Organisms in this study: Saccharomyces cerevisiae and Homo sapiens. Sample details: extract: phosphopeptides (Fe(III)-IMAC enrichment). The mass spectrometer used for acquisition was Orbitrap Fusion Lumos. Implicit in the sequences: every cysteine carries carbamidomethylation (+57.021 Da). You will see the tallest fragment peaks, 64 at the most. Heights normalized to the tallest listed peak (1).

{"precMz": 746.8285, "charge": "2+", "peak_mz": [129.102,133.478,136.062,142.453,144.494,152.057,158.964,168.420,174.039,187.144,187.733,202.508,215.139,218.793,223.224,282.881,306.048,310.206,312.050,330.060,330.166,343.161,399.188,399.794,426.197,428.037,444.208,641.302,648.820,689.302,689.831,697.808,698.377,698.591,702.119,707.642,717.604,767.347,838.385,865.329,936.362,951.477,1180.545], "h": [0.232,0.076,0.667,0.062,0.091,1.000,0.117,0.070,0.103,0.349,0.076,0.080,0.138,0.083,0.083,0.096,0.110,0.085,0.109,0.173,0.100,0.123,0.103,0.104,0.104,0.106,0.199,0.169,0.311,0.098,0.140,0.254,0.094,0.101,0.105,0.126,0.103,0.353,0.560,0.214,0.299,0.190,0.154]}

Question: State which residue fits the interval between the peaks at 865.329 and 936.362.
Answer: Taking the difference yields 71.033, in agreement with alanine (A), residue mass 71.037.

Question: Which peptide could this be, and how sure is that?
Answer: TLDNIAGS(ph)PHMEK
P(correct): 99%

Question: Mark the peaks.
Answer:
129.102	y1-H2O
187.144	a2
215.139	b2
330.166	b3
343.161	internal-LDN
426.197	b4-H2O
444.208	b4
641.302	y5
767.347	y7-H3PO4
838.385	y8-H3PO4
865.329	y7
936.362	y8
951.477	y9-H3PO4
1180.545	y11-H3PO4

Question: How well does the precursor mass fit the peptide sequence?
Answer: Calculated m/z 746.8287 implies an error of -0.3 ppm.

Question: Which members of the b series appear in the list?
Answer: b2, b3 and b4.

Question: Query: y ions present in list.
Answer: y5, y7 and y8.

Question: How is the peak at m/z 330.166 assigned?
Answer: The signal at m/z 330.166 corresponds to b3, namely the first 3 residues (TLD), charge 1+.